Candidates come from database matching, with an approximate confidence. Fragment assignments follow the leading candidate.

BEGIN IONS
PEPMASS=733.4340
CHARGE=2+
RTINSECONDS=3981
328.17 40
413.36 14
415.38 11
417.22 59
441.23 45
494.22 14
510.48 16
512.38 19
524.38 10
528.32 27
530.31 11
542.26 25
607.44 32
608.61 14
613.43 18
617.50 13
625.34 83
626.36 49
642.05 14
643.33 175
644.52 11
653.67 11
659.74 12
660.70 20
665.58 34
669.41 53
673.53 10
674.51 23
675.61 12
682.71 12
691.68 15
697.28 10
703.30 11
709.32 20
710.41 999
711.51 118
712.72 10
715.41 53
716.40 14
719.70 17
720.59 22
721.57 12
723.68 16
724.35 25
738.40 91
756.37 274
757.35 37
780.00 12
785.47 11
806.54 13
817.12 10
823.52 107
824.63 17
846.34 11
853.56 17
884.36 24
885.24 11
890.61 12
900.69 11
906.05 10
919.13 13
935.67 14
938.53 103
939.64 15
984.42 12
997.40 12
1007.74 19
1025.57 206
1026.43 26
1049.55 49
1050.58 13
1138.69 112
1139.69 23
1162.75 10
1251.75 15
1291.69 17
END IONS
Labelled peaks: y3 +LER 417.22; y6 +PPV 710.41; y7 +I 823.52; y8 +D 938.53; y9 +S 1025.57; y10 +I 1138.69; b3 +TLI 328.17; b4 +I 441.23; b5 +S 528.32; b6 +D 643.33; b7 +I 756.37; b10 +PPV 1049.55; b6-H2O 625.34; b7-H2O 738.40; precursor-H2O 2+ 724.35; b6 isotope 644.52; y6 isotope 711.51; b7 isotope 757.35; y7 isotope 824.63; y8 isotope 939.64; y9 isotope 1026.43; b10 isotope 1050.58; y10 isotope 1139.69
Best match: TLIISDIPPVLER, 99%
Modifications: none
Chemical formula: C67H116N16O20
Monoisotopic mass: 1464.8552 Da
Mass error: -1.2 ppm
Intensity explained: 75%
Bond coverage: 6 of 12
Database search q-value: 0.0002
Order not fixed by the main ion series: T1-I3, P8-V10, L11-R13

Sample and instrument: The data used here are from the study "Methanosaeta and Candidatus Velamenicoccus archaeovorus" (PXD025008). Sample details: run type: fraction series; organism: Methanosaeta and Candidatus Velamenicoccus archaeovorus (enrichment culture); material: cells; medium: methanogenic medium with limonene as carbon source; extract: 10 000 S pellet (10kS cells); fraction: gel slice 01. Digestion enzyme: trypsin. Instrument: LTQ Orbitrap Velos (fragmentation by CID). Low-resolution MS/MS; allow 0.5 m/z on fragment masses.